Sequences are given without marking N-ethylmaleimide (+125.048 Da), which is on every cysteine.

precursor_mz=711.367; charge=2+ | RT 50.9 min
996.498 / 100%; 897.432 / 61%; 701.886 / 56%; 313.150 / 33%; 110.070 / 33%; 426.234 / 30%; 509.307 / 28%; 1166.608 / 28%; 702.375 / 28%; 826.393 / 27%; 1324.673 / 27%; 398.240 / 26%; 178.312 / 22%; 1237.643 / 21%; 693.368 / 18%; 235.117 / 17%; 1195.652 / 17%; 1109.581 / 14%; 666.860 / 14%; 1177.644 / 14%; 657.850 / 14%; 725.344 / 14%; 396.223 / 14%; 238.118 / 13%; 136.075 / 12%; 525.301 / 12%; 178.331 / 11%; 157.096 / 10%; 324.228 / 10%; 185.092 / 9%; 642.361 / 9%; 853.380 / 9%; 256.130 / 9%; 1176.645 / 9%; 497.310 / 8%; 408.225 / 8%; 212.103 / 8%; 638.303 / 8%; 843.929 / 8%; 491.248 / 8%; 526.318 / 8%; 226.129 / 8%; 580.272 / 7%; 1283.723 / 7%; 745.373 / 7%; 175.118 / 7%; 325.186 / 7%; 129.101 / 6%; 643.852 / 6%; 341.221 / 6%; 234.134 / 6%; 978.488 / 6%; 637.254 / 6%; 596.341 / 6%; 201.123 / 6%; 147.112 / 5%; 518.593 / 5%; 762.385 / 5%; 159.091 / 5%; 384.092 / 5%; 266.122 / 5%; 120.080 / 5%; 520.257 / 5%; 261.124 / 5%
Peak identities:
mz,ion
147.112,y1
491.248,y5
725.344,y7
826.393,y8
897.432,y9
996.498,y10
1109.581,y11
1166.608,y12
1237.643,y13
1324.673,y14
185.092,b2
256.130,b3
313.150,b4
426.234,b5
525.301,b6
596.341,b7
129.101,y1-18
978.488,y10-18
238.118,b3-18
408.225,b5-18
157.096,a2
398.240,a5
497.310,a6
341.221,internal AGIV
120.080,imm. F
Possible identities: {"PSAGIVATSFTAGDK": 0.99}
Mods: none | Molecular formula: C62H100N16O22 | Explained intensity: 51% | Measured neutral mass: 1420.719 Da

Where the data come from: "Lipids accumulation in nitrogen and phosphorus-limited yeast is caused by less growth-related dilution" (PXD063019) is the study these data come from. Species listed for the study: Yarrowia lipolytica and Rhodotorula toruloides. Conditions of this sample: strain: IFO0880; material: cells; method: label-free data-dependent acquisition, Orbitrap Fusion Lumos. Digestion: trypsin. Fragmentation method: HCD.